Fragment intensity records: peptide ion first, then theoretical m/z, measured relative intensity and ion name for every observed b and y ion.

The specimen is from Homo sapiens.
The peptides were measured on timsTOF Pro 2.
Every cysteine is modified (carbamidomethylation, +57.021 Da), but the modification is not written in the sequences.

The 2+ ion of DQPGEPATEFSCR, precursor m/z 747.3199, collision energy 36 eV
398.17, 967 <b4>
422.18, 590 <y3>
527.21, 881 <b5>
799.34, 409 <y6>
870.38, 496 <y7>
967.43, 999 <y8>
1153.49, 692 <y10>
1250.55, 669 <y11>

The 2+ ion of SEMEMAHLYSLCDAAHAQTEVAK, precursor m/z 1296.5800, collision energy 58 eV
477.16, 999 <b4>
675.37, 525 <y6>
816.30, 744 <b7>
883.46, 751 <y8>
929.39, 715 <b8>
1025.54, 598 <y10>
1092.45, 561 <b9>
1140.56, 955 <y11>

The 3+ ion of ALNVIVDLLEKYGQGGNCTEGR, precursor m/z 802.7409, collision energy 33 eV
299.17, 459 <b3>
398.24, 695 <b4>
511.32, 866 <b5>
807.45, 733 <b15(2+)>
948.45, 999 <y17(2+)>
1004.99, 386 <y18(2+)>
1054.53, 798 <y19(2+)>
1111.55, 622 <y20(2+)>

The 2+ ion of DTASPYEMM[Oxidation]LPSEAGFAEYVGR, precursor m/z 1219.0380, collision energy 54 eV
494.27, 923 <y4>
694.35, 442 <y6>
764.31, 648 <b7>
969.48, 496 <y9>
1042.39, 694 <b9>
1155.47, 999 <b10>
1282.61, 435 <y12>
1395.69, 923 <y13>

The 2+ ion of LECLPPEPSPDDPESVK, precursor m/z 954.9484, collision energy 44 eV
403.16, 464 <b3>
516.25, 850 <b4>
559.31, 881 <y5>
613.30, 252 <b5>
674.34, 692 <y6>
710.35, 661 <b6>
839.40, 991 <b7>
1023.48, 346 <b9>
1070.50, 590 <y10>
1199.54, 999 <y11>
1296.60, 346 <y12>
1393.65, 692 <y13>
1506.73, 716 <y14>

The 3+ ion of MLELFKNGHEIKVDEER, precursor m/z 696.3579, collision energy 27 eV
245.13, 255 <b2>
374.17, 384 <b3>
487.26, 394 <b4>
634.33, 408 <b5>
727.37, 999 <y12(2+)>
800.91, 560 <y13(2+)>
857.45, 386 <y14(2+)>
921.97, 689 <y15(2+)>
933.49, 248 <b8>
1453.74, 149 <y12>